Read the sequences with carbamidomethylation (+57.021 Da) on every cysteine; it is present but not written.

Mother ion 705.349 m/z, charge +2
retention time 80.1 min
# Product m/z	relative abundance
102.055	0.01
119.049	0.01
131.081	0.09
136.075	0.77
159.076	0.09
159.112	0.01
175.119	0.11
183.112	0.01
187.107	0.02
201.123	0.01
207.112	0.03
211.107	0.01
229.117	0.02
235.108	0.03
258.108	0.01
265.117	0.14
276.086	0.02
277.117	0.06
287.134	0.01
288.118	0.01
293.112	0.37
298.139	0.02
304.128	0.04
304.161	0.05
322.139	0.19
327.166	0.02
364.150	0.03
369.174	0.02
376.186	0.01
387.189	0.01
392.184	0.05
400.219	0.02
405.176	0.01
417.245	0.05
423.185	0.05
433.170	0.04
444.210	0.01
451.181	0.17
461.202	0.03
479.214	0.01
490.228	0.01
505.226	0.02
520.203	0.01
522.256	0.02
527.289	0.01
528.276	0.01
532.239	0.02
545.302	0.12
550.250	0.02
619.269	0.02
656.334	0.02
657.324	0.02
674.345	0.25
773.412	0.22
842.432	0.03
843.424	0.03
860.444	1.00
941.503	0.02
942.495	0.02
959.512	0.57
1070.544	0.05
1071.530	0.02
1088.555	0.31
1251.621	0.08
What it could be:
- SAYEVSVEQLER (99%)
PTMs: none; Formula: C60H96N16O23; Share of listed intensity explained: 95%; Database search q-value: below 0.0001; Organism: Chlamydomonas reinhardtii; Neutral mass: 1408.683 Da; Order taken from the database: S1-A2
Annotated peaks: 175.119 = y1+, 304.161 = y2+, 417.245 = y3+, 545.302 = y4+, 674.345 = y5+, 773.412 = y6+, 860.444 = y7+, 959.512 = y8+, 1088.555 = y9+, 1251.621 = y10+, 159.076 = b2+, 322.139 = b3+, 451.181 = b4+, 550.250 = b5+, 287.134 = y2-NH3+, 400.219 = y3-NH3+, 527.289 = y4-H2O+, 528.276 = y4-NH3+, 656.334 = y5-H2O+, 657.324 = y5-NH3+, 842.432 = y7-H2O+, 843.424 = y7-NH3+, 941.503 = y8-H2O+, 942.495 = y8-NH3+, 1070.544 = y9-H2O+, 1071.530 = y9-NH3+, 304.128 = b3-H2O+, 433.170 = b4-H2O+, 532.239 = b5-H2O+, 619.269 = b6-H2O+, 131.081 = a2+, 423.185 = a4+, 522.256 = a5+, 159.112 = internal VS-CO, 187.107 = internal VS, 201.123 = internal EV-CO, 207.112 = internal AY-CO, 211.107 = internal EV-H2O, 229.117 = internal EV, 235.108 = internal AY, 258.108 = internal EQ, 265.117 = internal YE-CO, 293.112 = internal YE, 364.150 = internal AYE, 392.184 = internal YEV, 444.210 = internal SVEQ, 479.214 = internal YEVS, 102.055 = imm(E), 136.075 = imm(Y)

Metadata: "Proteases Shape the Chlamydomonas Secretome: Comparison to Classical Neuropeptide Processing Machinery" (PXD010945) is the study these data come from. The specimen is from Chlamydomonas reinhardtii. Conditions of this sample: material: soluble secretome of mating gametes; extract: SDS-PAGE gel slice, tryptic digest. enzyme=trypsin. Measured on Orbitrap Fusion.